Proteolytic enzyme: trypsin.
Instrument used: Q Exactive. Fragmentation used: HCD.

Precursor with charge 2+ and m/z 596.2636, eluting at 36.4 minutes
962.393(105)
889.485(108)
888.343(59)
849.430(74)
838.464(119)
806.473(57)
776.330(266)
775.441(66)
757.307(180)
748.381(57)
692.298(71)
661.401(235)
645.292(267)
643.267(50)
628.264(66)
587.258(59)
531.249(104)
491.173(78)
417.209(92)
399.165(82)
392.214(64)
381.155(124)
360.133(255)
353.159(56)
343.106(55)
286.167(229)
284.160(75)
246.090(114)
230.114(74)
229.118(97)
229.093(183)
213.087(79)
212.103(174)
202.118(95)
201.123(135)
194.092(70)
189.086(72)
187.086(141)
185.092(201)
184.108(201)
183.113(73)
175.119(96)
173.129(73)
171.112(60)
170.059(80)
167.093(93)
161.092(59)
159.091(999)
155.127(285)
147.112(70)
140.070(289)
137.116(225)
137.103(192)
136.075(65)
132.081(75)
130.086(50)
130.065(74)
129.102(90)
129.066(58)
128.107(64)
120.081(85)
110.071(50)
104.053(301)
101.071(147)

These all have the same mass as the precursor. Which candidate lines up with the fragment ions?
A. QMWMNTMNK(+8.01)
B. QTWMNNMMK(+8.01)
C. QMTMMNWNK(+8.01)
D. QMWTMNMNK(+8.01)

Best fit: B
The matched b and y ions number 1 for A, 7 for B, 1 for C and 2 for D.

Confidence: high
Peak labels: 155.127 y1 +K(+8.01) | 286.167 y2 +M | 417.209 y3 +M | 531.249 y4 +N | 645.292 y5 +N | 776.330 y6 +M | 230.114 b2 +QT | 137.116 y1-H2O | 628.264 y5-NH3 | 212.103 b2-H2O | 213.087 b2-NH3 | 399.165 b3-NH3 | 643.267 b5-H2O | 757.307 b6-H2O | 888.343 b7-H2O | 101.071 a1 | 202.118 a2 | 587.258 prec-H2O(2+) | 229.093 internal-NN | 246.090 internal-MN | 360.133 internal-MNN | 491.173 internal-MNNM | 104.053 immonium M | 159.091 immonium W